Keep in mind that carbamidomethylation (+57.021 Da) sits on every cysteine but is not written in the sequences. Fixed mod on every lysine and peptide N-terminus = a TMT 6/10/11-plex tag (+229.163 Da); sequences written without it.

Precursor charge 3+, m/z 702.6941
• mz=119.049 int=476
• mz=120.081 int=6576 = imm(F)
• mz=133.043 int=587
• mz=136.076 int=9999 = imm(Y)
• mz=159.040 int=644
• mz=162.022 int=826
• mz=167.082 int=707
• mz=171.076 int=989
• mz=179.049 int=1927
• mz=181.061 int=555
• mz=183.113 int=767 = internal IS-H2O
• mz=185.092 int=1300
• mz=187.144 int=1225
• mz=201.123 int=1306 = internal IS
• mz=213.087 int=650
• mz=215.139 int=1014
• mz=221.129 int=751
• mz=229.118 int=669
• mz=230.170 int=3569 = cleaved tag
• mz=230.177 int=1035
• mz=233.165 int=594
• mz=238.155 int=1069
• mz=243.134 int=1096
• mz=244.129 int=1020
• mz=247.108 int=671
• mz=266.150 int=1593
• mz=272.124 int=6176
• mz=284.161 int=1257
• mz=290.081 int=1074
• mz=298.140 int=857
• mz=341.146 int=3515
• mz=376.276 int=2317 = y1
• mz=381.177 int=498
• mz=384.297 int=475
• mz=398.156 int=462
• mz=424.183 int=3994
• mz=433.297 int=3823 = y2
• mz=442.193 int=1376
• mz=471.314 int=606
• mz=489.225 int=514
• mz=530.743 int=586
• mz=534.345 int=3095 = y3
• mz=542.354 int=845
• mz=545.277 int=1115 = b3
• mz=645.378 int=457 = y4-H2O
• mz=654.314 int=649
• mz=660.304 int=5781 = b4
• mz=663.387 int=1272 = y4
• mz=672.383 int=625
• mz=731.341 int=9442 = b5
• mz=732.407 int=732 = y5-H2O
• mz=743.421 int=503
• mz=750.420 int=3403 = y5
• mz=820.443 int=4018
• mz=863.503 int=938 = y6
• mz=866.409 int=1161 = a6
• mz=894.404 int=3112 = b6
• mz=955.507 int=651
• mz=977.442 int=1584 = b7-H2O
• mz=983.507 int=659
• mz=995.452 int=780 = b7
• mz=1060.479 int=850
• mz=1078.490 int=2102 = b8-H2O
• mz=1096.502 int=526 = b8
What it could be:
- AEDDAYTTFISETGK | 0.99
Modified residues: only the fixed ones
Molecular formula: C87[13C]8H146N18[15N]2O33
Theoretical neutral mass: 2105.0570 Da
Bond coverage: 12 of 14
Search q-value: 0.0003
Protein: Nucleus accumbens-associated protein 1 (NACC1, Q96RE7)
Protein positions: 484-498
Measured neutral mass: 2105.060 Da

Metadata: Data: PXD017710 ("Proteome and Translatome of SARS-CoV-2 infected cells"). organism=Homo sapiens. The protease used was trypsin. Fragmentation by HCD; spectra measured on Q Exactive HF.